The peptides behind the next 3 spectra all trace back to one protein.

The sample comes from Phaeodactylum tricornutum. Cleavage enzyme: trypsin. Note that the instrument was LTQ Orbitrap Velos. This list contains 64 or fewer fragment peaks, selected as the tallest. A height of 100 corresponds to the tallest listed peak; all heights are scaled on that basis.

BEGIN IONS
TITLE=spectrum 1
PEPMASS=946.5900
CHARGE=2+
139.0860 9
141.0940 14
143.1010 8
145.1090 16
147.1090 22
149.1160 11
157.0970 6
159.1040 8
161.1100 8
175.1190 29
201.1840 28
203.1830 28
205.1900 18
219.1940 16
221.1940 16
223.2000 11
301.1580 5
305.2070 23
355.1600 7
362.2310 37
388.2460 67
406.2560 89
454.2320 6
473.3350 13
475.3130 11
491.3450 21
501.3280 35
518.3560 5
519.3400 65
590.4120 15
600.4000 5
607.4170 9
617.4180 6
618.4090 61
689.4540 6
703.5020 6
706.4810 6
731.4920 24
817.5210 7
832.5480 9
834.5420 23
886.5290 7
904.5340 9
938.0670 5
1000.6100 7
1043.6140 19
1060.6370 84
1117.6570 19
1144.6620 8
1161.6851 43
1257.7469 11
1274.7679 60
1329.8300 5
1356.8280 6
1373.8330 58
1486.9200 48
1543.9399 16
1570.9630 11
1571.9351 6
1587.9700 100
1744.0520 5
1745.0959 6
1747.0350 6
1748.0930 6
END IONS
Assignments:
b1+	406.2560
y6+	1060.6370
b2+	519.3400
b3+	618.4090
y8+	1274.7679
y9+	1373.8330
y10+	1486.9200
y7+	1161.6851
b2-H2O+	501.3280
y1+	175.1190
b4+	731.4920
y4+	834.5420
a2+	491.3450
y6-NH3+	1043.6140
a3+	590.4120
y8-NH3+	1257.7469
b5+	832.5480
y2+	607.4170
y7-NH3+	1144.6620
PEQ internal	355.1600
y4-NH3+	817.5210
PEQVK(+304.21) internal	886.5290
a4+	703.5020
y3-NH3+	689.4540
y3+	706.4810
parent-NH3++	938.0670
b3-H2O+	600.4000
Match: (+304.21)-TIVLTPEQVK(+304.21)R (secure)

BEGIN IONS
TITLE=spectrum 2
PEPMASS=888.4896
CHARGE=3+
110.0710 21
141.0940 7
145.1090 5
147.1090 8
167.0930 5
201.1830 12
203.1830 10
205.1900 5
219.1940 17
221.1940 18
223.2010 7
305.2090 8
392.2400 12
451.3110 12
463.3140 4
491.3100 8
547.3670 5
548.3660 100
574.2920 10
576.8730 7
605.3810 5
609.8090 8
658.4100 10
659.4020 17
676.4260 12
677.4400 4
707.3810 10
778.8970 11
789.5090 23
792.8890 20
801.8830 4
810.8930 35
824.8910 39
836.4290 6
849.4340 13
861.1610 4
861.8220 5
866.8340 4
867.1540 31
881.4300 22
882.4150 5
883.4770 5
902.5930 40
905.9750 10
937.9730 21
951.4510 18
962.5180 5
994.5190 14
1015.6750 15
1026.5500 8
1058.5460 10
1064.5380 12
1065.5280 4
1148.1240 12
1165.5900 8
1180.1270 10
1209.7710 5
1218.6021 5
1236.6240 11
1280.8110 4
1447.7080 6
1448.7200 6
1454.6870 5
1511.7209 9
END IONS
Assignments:
y2+	548.3660
y5+	902.5930
b13++	824.8910
parent-CH4SO+++	867.1540
y4+	789.5090
b14++	881.4300
imm(H)	110.0710
b15++	937.9730
b6+	951.4510
y3-NH3+	659.4020
y6+	1015.6750
b16++	994.5190
y3+	676.4260
b1+	392.2400
b7+	1064.5380
y1+	451.3110
b9+	1236.6240
b17++	1058.5460
b4+	707.3810
b12+	1511.7209
b2+	491.3100
b8+	1165.5900
whole tag	305.2090
y7++	576.8730
b12-CH4SO+ isotope	1448.7200
b5+	836.4290
b12-CH4SO+	1447.7080
b9-H2O+	1218.6021
y8++	605.3810
b11+	1454.6870
y8+	1209.7710
y9+	1280.8110
a2+	463.3140
Match: (+304.21)-SVTDEDLTAM(+15.99)AGHILLQPK(+304.21) (secure)

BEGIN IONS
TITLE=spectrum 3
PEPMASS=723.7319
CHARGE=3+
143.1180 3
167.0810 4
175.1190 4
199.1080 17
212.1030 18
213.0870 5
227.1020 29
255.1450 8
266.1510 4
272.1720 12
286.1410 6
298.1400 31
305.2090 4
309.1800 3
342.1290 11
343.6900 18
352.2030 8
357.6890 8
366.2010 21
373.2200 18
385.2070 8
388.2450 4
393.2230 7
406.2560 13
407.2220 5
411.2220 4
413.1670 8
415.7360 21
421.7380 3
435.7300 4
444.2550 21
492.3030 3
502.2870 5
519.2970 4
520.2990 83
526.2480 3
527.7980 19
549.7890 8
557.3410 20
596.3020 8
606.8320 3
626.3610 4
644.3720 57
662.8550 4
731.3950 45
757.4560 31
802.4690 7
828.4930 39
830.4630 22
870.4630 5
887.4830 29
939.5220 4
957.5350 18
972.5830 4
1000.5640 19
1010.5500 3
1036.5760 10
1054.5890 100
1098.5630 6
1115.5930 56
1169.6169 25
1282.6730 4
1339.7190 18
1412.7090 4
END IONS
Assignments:
y10+	1054.5890
b2+	520.2990
y6+	644.3720
b8+	1115.5930
b4+	731.3950
y8+	828.4930
y7+	757.4560
PEA internal	298.1400
b6+	887.4830
PE internal	227.1020
y11+	1169.6169
b5+	830.4630
y4+	444.2550
y5+	557.3410
b7+	1000.5640
y10++	527.7980
y9+	957.5350
y13+	1339.7190
NP internal	212.1030
y3+	373.2200
TP internal	199.1080
b1+	406.2560
y2+	272.1720
DPE internal	342.1290
y10-H2O+	1036.5760
PNVGLD internal	596.3020
y2-NH3+	255.1450
VGLD internal	385.2070
DPEA internal	413.1670
a5+	802.4690
GLD internal	286.1410
b8-NH3+	1098.5630
DP internal	213.0870
b2-H2O+	502.2870
b6-NH3+	870.4630
PEAL internal	411.2220
y9-H2O+	939.5220
y1+	175.1190
y6-H2O+	626.3610
a7+	972.5830
a2+	492.3030
Match: (+304.21)-TNPNVGLDPEALSLATPR (secure)

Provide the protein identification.
Photosystem II extrinsic protein V (psbV, A0T0C6).

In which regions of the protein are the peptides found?
TIVLTPEQVKR (44-54), TNPNVGLDPEALSLATPR (74-91), SVTDEDLTAMAGHILLQPK (132-150).

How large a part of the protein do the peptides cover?
Coverage: 48 of 163 residues, 29%.